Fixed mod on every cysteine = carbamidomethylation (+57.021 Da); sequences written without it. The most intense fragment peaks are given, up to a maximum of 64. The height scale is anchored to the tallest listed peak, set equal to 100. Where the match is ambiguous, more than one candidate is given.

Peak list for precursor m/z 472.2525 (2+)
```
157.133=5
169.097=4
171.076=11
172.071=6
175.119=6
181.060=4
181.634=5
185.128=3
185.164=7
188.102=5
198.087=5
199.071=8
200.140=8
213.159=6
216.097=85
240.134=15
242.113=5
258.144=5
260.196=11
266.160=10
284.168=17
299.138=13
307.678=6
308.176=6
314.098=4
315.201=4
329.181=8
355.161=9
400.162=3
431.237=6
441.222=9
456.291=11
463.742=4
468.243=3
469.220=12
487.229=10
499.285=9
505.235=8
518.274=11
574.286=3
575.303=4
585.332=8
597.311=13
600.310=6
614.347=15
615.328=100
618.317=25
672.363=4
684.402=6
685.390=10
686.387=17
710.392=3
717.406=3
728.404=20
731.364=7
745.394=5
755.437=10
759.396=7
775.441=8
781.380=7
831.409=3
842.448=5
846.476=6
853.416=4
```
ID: TNLPSFHK
Confidence: 0.99
Modified residues: none
Formula: C43H66N12O12
Error: -2.0 ppm
Bonds covered: 6 of 7
Source protein: Sorting nexin-3 (SNX3, Q08826)
Neutral mass: 942.490 Da
Order not fixed by the main ion series: H7-K8
Peak identities:
- 284.168: y2
- 431.237: y3
- 518.274: y4
- 615.328: y5
- 728.404: y6
- 842.448: y7
- 216.097: b2
- 329.181: b3
- 266.160: y2-H2O
- 597.311: y5-H2O
- 710.392: y6-H2O
- 198.087: b2-H2O
- 199.071: b2-NH3
- 188.102: a2
- 463.742: prec-NH3^2
- 469.220: internal PSFH

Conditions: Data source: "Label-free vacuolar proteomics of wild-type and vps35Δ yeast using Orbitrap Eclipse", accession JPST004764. The sample was prepared from Saccharomyces cerevisiae. Conditions of this sample: strain: BY4741; material: isolated vacuoles; genotype: vps35 deletion; time: stationary phase. The digesting enzyme was trypsin. Spectra were acquired by HCD fragmentation; the instrument was Orbitrap Eclipse.